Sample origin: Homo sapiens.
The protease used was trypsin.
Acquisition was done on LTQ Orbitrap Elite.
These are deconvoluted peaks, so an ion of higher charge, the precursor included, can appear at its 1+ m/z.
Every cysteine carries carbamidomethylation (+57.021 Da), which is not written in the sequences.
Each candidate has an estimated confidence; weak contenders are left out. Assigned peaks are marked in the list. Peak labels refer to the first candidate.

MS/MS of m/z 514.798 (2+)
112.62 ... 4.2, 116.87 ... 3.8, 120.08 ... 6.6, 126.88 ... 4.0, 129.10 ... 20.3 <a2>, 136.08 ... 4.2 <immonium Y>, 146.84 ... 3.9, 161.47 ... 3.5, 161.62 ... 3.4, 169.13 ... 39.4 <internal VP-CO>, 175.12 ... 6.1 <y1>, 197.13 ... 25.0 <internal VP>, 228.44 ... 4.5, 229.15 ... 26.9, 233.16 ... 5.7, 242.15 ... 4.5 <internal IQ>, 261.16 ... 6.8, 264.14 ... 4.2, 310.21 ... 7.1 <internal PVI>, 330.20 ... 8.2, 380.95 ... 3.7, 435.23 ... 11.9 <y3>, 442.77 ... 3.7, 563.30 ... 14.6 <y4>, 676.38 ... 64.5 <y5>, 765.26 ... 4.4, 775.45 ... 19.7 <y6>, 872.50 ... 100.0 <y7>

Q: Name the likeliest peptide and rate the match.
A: GVPVIQPYR [0.99]

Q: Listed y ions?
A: y1, y3, y4, y5, y6 and y7.

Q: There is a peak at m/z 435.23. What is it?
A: The ion y3 accounts for m/z 435.23: the last 3 residues (PYR), charge 1+.